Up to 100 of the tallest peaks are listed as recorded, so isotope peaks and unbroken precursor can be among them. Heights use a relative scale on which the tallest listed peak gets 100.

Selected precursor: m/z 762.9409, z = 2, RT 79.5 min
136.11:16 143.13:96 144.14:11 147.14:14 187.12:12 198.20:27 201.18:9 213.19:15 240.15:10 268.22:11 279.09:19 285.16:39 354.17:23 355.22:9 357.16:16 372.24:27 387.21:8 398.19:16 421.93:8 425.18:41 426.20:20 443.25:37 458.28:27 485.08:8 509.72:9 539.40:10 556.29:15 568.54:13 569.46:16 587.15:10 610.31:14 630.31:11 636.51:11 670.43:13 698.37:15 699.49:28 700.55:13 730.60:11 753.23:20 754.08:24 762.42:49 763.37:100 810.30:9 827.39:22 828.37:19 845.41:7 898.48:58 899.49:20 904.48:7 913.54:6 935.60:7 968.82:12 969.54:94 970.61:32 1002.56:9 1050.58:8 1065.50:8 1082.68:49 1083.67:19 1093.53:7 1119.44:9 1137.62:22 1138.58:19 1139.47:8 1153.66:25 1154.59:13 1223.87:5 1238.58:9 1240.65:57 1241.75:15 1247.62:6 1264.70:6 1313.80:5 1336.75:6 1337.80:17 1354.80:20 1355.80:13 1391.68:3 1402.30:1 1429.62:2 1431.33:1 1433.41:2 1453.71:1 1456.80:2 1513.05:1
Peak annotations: 147.14 (y1), 357.16 (y3), 458.28 (y4), 699.49 (y6), 827.39 (y7), 898.48 (y8), 969.54 (y9), 1082.68 (y10), 1153.66 (y11), 1240.65 (y12), 1354.80 (y13), 285.16 (b2), 372.24 (b3), 443.25 (b4), 556.29 (b5), 698.37 (b7), 1065.50 (y10-NH3), 1223.87 (y12-NH3), 1336.75 (y13-H2O), 268.22 (b2-NH3), 354.17 (b3-H2O), 425.18 (b4-H2O), 539.40 (b5-NH3), 610.31 (b6-NH3), 1050.58 (b10-NH3), 1247.62 (b12-H2O), 143.13 (a1), 754.08 (precursor-H2O 2+), 700.55 (y6 iso1), 899.49 (y8 iso1), 970.61 (y9 iso1), 1083.67 (y10 iso1), 1154.59 (y11 iso1), 1241.75 (y12 iso1), 1355.80 (y13 iso1)
Interpretation: [Carbamidomethyl]-LNSALAAQLQTPIK (60%); anything else (40%)

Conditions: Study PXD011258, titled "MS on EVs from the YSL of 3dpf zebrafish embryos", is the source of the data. Species sampled: Danio rerio. Sample conditions: material: extracellular vesicles. Digestion was done with trypsin. MS instrument: LTQ Orbitrap | fragmentation: HCD. MS2 resolution: low (0.5 m/z tolerance).